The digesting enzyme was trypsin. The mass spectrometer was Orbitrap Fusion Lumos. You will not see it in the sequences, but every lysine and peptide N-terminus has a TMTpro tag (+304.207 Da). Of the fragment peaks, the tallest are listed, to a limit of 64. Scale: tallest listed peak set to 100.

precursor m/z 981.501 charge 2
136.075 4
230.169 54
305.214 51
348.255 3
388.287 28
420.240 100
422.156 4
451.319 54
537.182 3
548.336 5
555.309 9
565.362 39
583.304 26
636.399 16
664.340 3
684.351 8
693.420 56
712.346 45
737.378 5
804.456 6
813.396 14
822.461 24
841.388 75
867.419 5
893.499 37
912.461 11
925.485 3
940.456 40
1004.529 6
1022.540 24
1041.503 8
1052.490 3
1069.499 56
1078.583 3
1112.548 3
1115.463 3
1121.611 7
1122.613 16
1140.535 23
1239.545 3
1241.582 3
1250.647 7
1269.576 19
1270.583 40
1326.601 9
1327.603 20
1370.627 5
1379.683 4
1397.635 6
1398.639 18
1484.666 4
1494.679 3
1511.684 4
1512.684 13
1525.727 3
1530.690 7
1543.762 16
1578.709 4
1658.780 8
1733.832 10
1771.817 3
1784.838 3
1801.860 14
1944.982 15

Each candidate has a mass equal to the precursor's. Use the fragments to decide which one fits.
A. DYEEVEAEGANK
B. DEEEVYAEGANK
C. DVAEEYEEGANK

DYEEVEAEGANK, choice A. Matched ions (b and y): 21 for A, 13 for B and 11 for C.

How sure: 99%
Peak annotations: 420.240 b1, 841.388 b4, 1069.499 b6, 693.420 y4, 451.319 y1, 305.214 whole tag, 712.346 b3, 940.456 b5, 565.362 y2, 893.499 y6, 583.304 b2, 822.461 y5, 1022.540 y7, 1140.535 b7, 1269.576 b8, 636.399 y3, 813.396 a4, 912.461 a5, 1326.601 b9, 555.309 a2, 1041.503 a6, 684.351 a3, 1121.611 y8, 1250.647 y9, 1397.635 b10, 804.456 y5-18, 1004.529 y7-18, 548.336 y2-17, 136.075 imm(Y), 1511.684 b11, 422.156 internal YEE, 1379.683 y10, 1112.548 a7, 1525.727 y11-17, 1241.582 a8